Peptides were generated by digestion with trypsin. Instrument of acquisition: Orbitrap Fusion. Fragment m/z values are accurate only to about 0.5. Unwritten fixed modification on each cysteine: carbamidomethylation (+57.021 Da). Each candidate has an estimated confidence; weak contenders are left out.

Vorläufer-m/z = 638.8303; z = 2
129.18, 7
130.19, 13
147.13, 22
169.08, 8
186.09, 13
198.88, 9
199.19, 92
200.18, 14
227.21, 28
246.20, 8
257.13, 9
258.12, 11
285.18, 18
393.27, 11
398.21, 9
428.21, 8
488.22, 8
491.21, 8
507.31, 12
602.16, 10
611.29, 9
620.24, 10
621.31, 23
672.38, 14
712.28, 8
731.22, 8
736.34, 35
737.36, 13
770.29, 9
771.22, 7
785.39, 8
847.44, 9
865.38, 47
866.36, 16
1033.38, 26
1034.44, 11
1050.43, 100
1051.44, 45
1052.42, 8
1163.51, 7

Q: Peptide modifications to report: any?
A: No reportable modification.

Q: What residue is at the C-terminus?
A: Lysine (K)

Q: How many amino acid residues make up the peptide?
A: Residue count: 11.

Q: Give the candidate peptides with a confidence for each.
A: LLGQEDNNFVK
Conf.: 0.99

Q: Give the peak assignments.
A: [(1050.43, "y9"), (199.19, "a2"), (865.38, "y7"), (1051.44, "y9 iso1"), (736.34, "y6"), (227.21, "b2"), (1033.38, "y9-NH3"), (621.31, "y5"), (147.13, "y1"), (737.36, "y6 iso1"), (507.31, "y4"), (1034.44, "y9-NH3 iso1"), (393.27, "y3"), (847.44, "y7-H2O"), (770.29, "b7"), (246.20, "y2"), (488.22, "y8-H2O++"), (129.18, "y1-H2O"), (1163.51, "y10")]

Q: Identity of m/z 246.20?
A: The annotation at m/z 246.20 is y2, which stands for the last 2 residues (VK), charge 1+.

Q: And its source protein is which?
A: Thiazole synthase (thiG, Q112X4), residues 106 to 116.

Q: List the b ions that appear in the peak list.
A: b2 and b7.